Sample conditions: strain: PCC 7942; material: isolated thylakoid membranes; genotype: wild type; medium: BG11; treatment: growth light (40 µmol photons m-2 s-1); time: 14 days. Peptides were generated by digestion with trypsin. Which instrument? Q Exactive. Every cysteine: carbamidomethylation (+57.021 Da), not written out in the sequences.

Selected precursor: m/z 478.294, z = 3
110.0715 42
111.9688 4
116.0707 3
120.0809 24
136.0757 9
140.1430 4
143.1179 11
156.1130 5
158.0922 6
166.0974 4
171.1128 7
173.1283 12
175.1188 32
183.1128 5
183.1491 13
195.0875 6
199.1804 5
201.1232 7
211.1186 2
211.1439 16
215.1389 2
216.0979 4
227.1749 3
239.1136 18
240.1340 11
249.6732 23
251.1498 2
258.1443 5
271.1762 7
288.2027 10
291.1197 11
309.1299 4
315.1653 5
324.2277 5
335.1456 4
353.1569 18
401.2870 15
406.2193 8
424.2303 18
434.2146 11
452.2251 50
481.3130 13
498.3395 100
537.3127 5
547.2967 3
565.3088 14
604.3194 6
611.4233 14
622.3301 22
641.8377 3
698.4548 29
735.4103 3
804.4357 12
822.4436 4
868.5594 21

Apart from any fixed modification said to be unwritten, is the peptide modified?
No, none.

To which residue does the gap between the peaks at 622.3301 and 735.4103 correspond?
It works out to 113.0802, which fits leucine or isoleucine (L/I) (residue mass 113.0841).

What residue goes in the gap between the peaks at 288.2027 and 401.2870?
The gap equals 113.0843 and corresponds to leucine or isoleucine (L/I), which has a residue mass of 113.0841.

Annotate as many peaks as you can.
110.07: immonium H, 143.12: int(IG-CO), 158.09: y1-NH3, 171.11: int(IG), 173.13: int(LS-CO), 175.12: y1, 183.11: int(LS-H2O), 183.15: int(LP-CO), 199.18: int(LL-CO), 201.12: int(LS), 211.12: a2, 211.14: int(LP), 216.10: int(TN), 227.17: int(LL), 239.11: b2, 240.13: int(GLS-H2O), 249.67: y4^2, 258.14: int(GLS), 271.18: y2-NH3, 288.20: y2, 315.17: int(TNV), 324.23: int(LPL), 335.15: b3-H2O, 353.16: b3, 401.29: y3, 424.23: a4, 434.21: b4-H2O, 452.23: b4, 481.31: y4-NH3, 498.34: y4, 537.31: a5, 547.30: b5-H2O, 565.31: b5, 604.32: b6-H2O, 611.42: y5, 622.33: b6, 698.45: y6, 735.41: b7, 804.44: b8-H2O, 822.44: b8, 868.56: y8

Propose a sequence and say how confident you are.
HTNVIGLSLPLLR [99%]

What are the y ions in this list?
y1, y2, y3, y4, y5, y6 and y8.

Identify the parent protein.
Nucleoside triphosphate pyrophosphatase (Synpcc7942_0209, Q31RS8), residues 171 to 183.

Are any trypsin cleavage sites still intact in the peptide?
It has none.